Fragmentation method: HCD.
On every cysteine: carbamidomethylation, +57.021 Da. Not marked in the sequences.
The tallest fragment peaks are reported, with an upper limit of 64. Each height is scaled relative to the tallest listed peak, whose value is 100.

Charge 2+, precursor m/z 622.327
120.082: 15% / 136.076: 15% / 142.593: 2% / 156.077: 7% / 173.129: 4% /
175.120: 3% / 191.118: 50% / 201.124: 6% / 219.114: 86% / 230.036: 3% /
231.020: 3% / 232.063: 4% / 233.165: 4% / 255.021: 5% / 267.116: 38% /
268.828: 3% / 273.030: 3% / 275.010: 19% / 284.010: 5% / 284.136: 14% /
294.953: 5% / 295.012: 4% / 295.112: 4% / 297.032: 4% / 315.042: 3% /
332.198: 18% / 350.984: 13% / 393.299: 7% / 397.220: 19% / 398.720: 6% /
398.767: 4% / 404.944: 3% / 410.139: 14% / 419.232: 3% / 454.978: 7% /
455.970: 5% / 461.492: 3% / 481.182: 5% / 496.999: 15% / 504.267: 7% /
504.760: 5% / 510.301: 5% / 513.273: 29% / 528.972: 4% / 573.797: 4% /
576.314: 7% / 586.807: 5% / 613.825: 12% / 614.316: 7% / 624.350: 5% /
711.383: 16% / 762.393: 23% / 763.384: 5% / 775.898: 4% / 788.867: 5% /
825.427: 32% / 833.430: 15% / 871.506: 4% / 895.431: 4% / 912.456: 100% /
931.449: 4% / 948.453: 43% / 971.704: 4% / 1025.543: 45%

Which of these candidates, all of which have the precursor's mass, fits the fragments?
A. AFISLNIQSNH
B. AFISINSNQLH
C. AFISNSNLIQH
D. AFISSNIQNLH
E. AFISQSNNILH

C, AFISNSNLIQH. Counting the matched b and y ions gives 9 for A, 10 for B, 14 for C, 10 for D and 9 for E.

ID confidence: 0.99
Assigned peaks:
y1	156.077
y2	284.136
y3	397.220
y4	510.301
y5	624.350
y6	711.383
y7	825.427
y8	912.456
y9	1025.543
y9++	513.273
y10++	586.807
b2	219.114
b3	332.198
b4	419.232
y8-NH3	895.431
y9-H2O++	504.267
y9-NH3++	504.760
a2	191.118
internal IS-CO	173.129
internal IS	201.124
immonium F	120.082